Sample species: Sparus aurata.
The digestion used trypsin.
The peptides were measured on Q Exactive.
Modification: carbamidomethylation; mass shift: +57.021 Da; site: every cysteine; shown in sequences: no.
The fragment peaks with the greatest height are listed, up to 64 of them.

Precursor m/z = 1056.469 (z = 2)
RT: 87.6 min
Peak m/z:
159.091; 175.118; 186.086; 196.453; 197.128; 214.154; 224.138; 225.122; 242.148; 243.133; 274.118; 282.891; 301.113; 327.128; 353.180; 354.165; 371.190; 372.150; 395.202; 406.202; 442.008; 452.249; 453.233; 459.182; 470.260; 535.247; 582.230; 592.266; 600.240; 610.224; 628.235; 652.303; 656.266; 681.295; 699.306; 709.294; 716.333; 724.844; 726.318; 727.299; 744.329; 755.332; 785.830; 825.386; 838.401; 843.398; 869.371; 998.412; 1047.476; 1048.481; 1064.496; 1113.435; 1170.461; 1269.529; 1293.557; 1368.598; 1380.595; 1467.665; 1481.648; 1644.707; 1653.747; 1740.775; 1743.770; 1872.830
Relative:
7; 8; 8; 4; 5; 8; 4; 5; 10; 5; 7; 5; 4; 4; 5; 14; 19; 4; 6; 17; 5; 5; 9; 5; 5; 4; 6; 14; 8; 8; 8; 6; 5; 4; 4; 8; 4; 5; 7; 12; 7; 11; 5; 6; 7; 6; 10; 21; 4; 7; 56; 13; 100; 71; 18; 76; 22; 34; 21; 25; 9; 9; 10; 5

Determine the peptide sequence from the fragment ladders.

From precursor m/z 1056.469 and charge 2+, the neutral mass comes to 2110.923 Da.

Reading the y ions from the C-terminus, with water plus a proton (19.018) as the start:
y1 175.118: +156.100 = R
y(n) 406.202: +231.084 = a gap (could be A + C(+57.02), in either order)
y(n) 535.247: +129.045 = E
y(n) 592.266: +57.019 = G
y(n) 755.332: +163.066 = Y
y(n) 869.371: +114.039 = N
y(n) 998.412: +129.041 = E
y(n) 1113.435: +115.023 = D
y(n) 1170.461: +57.026 = G
y(n) 1269.529: +99.068 = V
y(n) 1368.598: +99.069 = V
y(n) 1467.665: +99.067 = V
y(n) 1653.747: +186.082 = W
y(n) 1740.775: +87.028 = S
Last y -> MH+ (whole peptide): 371.16 = a gap of unknown composition

The b series is read from the N-terminus and starts from a proton (1.007):
b2 186.086: +185.079 = a gap (could be A + N, or G + Q, in either order)
b(n) 372.150: +186.064 = a gap (could be W, or A + D, or E + G, in either order)
b(n) 459.182: +87.032 = S
b(n) 744.329: +285.147 = a gap (could be E + R, or V + W, in either order)
b(n) 843.398: +99.069 = V

Together the steps give [185.079 Da][186.064 Da]SWVVVGDENYGE[231.084 Da]R, with each open stretch written as its mass.

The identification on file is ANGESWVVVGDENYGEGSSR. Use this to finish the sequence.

- AN: calculated 185.080, observed 185.079
- GE: calculated 186.064, observed 186.064
- GSS: calculated 231.086, observed 231.084
Calculated mass 2110.919 Da; observed 2110.923 Da.

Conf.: confident, 99%
Ion assignments: 1170.461 -> y11+, 1368.598 -> y13+, 1269.529 -> y12+, 1467.665 -> y14+, 998.412 -> y9+, 371.190 -> internal VVGD, 406.202 -> y4+, 592.266 -> y6+, 1113.435 -> y10+, 727.299 -> b7-NH3+, 755.332 -> y7+, 869.371 -> y8+, 1653.747 -> y15+, 1740.775 -> y16+, 175.118 -> y1+, 628.235 -> b6-NH3+, 186.086 -> b2+, 744.329 -> b7+, 274.118 -> internal SW, 159.091 -> imm. W, 726.318 -> b7-H2O+, 825.386 -> b8-H2O+, 843.398 -> b8+, 459.182 -> b5+, 301.113 -> internal NGE, 372.150 -> b4+, 535.247 -> y5+, 716.333 -> a7+